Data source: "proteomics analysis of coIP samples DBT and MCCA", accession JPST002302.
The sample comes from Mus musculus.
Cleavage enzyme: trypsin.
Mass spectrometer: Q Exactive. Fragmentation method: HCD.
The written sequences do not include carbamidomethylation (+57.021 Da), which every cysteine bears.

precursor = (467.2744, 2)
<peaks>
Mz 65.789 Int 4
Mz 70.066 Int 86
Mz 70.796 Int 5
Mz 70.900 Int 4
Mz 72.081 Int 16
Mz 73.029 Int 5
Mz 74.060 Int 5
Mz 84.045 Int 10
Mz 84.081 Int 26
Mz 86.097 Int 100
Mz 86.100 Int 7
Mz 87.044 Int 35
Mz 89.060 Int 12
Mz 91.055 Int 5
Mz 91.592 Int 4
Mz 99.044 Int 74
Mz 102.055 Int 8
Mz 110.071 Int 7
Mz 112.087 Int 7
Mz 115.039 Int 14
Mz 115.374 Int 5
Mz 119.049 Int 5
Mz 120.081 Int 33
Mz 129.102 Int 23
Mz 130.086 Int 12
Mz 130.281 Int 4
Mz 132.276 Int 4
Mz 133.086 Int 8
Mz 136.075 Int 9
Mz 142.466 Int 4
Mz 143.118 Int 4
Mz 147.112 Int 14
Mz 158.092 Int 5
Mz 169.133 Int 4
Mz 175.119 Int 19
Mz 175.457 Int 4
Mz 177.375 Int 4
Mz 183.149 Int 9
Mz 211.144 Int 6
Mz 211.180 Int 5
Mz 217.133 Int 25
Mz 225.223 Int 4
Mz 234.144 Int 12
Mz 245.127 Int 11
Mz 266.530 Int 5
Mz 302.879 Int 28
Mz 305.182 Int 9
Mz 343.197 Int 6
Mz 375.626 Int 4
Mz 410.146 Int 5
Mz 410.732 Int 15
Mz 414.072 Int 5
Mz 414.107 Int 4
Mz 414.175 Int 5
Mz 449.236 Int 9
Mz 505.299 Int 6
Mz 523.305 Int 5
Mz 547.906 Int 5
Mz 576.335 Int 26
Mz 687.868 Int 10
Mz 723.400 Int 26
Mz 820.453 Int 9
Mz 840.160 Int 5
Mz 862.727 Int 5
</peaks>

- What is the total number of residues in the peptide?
  Its length is 9 residues.

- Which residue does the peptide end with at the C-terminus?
  K, lysine.

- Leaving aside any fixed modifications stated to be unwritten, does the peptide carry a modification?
  The answer is no.

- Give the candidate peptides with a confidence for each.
  IPFASIASK
Probability correct: 0.99
Runners-up: none

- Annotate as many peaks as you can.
  70.066 → immonium P
84.081 → immonium K-NH3
86.097 → immonium L/I
120.081 → immonium F
129.102 → y1-H2O
130.086 → y1-NH3
147.112 → y1
183.149 → a2
211.144 → b2
217.133 → int PF-CO
234.144 → y2
245.127 → int PF
305.182 → y3
343.197 → int ASIA
410.732 → y8^2
505.299 → y5
576.335 → y6
723.400 → y7
820.453 → y8